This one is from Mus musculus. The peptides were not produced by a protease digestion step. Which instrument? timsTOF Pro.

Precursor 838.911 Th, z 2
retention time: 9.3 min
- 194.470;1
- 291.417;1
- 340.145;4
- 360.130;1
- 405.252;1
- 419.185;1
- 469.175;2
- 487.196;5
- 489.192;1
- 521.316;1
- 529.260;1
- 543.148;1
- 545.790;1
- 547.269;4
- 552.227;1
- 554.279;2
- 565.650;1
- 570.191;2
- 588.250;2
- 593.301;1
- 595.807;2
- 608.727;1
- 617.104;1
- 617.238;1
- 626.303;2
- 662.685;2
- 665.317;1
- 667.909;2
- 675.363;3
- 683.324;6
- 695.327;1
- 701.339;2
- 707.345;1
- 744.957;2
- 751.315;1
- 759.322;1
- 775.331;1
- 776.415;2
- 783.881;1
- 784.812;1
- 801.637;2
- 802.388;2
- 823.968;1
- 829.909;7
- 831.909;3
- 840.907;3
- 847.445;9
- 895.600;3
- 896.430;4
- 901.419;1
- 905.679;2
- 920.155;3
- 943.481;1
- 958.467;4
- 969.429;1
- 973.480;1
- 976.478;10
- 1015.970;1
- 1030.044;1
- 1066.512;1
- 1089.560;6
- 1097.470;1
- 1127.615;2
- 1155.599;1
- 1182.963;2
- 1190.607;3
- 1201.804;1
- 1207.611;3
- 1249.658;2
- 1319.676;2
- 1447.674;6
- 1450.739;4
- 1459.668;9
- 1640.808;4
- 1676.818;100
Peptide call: EVEETIEATKAEEAK 0.99
Formula: C70H117N17O30
Monoisotopic mass: 1675.8152 Da
Explained intensity: 66%
Bonds covered: 9 of 14
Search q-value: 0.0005
Source protein: Neurofilament light polypeptide (Nefl, P08551)
Residues: 454-468
Measured neutral mass: 1675.807 Da
Assignments:
mz,ion
547.27,y5
675.36,y6
776.42,y7
847.45,y8
976.48,y9
1089.56,y10
1190.61,y11
595.81,y11++
1319.68,y12
487.20,b4
588.25,b5
701.34,b6
901.42,b8
1459.67,b13
529.26,y5-H2O
958.47,y9-H2O
340.15,b3-H2O
683.32,b6-H2O
829.91,prec-H2O++
1676.82,prec